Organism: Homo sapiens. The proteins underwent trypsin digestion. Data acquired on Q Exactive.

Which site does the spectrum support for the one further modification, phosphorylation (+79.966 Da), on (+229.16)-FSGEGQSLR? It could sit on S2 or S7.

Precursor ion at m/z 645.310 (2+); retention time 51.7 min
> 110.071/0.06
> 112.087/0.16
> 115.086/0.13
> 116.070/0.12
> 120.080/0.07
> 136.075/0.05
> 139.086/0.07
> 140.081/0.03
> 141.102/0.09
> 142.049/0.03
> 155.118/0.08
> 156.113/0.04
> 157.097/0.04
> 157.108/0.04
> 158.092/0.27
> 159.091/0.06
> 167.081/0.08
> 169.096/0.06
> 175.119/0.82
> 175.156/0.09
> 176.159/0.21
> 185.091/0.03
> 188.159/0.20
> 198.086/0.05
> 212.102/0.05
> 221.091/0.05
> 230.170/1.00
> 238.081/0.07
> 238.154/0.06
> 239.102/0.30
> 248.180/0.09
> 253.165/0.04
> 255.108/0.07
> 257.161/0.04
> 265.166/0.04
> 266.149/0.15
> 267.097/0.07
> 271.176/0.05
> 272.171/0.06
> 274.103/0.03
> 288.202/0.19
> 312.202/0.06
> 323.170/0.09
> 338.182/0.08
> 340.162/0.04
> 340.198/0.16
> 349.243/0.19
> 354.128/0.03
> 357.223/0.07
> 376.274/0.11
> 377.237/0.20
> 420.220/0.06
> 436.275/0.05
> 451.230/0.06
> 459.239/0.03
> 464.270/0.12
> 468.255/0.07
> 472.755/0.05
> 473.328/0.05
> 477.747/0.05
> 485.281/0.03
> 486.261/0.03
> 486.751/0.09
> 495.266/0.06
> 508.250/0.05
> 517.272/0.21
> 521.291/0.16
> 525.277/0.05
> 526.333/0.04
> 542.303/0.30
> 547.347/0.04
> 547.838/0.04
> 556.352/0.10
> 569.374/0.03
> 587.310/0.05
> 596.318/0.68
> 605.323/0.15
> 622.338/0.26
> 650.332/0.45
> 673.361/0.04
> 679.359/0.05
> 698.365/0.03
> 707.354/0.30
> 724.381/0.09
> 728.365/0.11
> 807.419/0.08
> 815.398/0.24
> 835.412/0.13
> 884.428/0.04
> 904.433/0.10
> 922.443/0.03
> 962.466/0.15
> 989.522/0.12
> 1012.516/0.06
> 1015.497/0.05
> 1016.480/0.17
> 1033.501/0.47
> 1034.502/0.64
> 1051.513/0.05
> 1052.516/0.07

Localized to S7: (+229.16)-FSGEGQS(+79.97)LR. S7 fits b3 at 521.291, b4 at 650.332 and b5 at 707.354; the alternative, S2, fails to.

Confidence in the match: high, 99%
Peak identities:
mz,ion
230.170,cleaved tag
175.119,y1
596.318,parent-H3PO4++
650.332,b4
707.354,b5
542.303,y5-H3PO4
158.092,y1-NH3
622.338,a4
815.398,y8-H3PO4
377.237,b1
349.243,a1
288.202,y2
112.087,immonium R-NH3
521.291,b3
835.412,b6
464.270,b2
728.365,y7-H3PO4
904.433,b7-H3PO4
807.419,a6
120.080,immonium F
357.223,y3-H3PO4
436.275,a2
679.359,a5
271.176,y2-NH3
157.108,y1-H2O
485.281,y4-H3PO4
274.103,int. SGE